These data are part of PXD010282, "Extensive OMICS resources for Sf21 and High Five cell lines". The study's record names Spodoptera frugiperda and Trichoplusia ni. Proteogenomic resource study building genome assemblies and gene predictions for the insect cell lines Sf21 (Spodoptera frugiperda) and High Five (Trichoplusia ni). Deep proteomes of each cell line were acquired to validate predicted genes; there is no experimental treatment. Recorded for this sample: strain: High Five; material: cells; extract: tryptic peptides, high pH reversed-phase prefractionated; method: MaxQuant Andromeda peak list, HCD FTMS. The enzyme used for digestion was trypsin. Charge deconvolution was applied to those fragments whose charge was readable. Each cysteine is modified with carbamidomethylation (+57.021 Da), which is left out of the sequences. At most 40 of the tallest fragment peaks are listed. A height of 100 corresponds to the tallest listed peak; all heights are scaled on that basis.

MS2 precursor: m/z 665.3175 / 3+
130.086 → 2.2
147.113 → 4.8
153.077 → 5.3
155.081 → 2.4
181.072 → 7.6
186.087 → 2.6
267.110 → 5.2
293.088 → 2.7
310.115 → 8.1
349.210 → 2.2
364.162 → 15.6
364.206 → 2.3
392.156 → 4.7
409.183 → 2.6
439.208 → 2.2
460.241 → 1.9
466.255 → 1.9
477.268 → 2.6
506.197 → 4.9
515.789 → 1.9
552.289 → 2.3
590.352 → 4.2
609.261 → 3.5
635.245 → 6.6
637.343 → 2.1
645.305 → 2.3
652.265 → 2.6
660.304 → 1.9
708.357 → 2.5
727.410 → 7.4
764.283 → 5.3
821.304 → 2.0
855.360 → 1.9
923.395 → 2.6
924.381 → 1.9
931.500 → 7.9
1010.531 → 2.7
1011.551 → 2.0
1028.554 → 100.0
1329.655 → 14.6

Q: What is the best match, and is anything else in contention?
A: (carb)-HEVNEEGQPGFHIQTTK, 0.90

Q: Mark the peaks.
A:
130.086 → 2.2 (y1-NH3)
147.113 → 4.8 (y1)
153.077 → 5.3 (a1)
155.081 → 2.4 (int(PG))
181.072 → 7.6 (b1)
186.087 → 2.6 (int(GQ))
267.110 → 5.2 (?)
293.088 → 2.7 (?)
310.115 → 8.1 (b2)
349.210 → 2.2 (y3)
364.162 → 15.6 (?)
364.206 → 2.3 (y6++)
392.156 → 4.7 (?)
409.183 → 2.6 (b3)
439.208 → 2.2 (int(PGFH))
460.241 → 1.9 (y4-NH3)
466.255 → 1.9 (y8++)
477.268 → 2.6 (y4)
506.197 → 4.9 (b4-NH3)
515.789 → 1.9 (?)
552.289 → 2.3 (?)
590.352 → 4.2 (y5)
609.261 → 3.5 (?)
635.245 → 6.6 (b5-NH3)
637.343 → 2.1 (?)
645.305 → 2.3 (?)
652.265 → 2.6 (b5)
660.304 → 1.9 (?)
708.357 → 2.5 (?)
727.410 → 7.4 (y6)
764.283 → 5.3 (b6-NH3)
821.304 → 2.0 (b7-NH3)
855.360 → 1.9 (?)
923.395 → 2.6 (?)
924.381 → 1.9 (?)
931.500 → 7.9 (y8)
1010.531 → 2.7 (?)
1011.551 → 2.0 (?)
1028.554 → 100.0 (y9)
1329.655 → 14.6 (?)

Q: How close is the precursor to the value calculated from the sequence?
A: Computed m/z 665.3169, giving +0.9 ppm error.

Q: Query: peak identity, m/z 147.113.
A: m/z 147.113 = y1; the last residue (K), charge 1+.

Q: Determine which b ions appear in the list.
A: b1, b2, b3 and b5.

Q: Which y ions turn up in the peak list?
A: y1, y3, y4, y5, y6, y8 and y9.